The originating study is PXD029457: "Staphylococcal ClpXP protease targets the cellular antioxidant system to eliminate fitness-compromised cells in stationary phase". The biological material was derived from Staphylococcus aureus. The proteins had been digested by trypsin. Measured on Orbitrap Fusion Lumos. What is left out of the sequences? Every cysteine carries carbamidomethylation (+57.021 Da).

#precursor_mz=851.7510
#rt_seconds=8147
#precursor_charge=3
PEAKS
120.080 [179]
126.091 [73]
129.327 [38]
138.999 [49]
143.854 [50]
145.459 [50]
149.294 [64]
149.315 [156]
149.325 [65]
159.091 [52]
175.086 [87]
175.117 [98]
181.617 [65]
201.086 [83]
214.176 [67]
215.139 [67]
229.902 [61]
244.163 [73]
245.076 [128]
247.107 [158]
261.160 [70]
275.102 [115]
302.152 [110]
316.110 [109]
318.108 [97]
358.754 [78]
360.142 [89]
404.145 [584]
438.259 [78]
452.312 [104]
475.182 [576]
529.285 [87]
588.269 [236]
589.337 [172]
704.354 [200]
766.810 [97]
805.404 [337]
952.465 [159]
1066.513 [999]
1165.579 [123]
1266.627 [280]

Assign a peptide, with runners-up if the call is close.
(pyro)-QYEALLQTEEVTVNFTDEAITR
Chance of being right: 99%

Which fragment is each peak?
y1 175.12 | y6 704.35 | y7 805.40 | y8 952.47 | y9 1066.51 | y10 1165.58 | y11 1266.63 | b2 275.10 | b3 404.15 | b4 475.18 | b5 588.27 | a2 247.11 | int EA 201.09 | int IT 215.14 | int DE 245.08 | int DEA 316.11 | int TEE 360.14 | F immonium 120.08

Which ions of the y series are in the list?
y1, y6, y7, y8, y9, y10 and y11.

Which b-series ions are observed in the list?
b2, b3, b4 and b5.

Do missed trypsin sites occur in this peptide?
No missed sites.

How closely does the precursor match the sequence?
From the calculated m/z, 851.7500, an error of +1.2 ppm follows.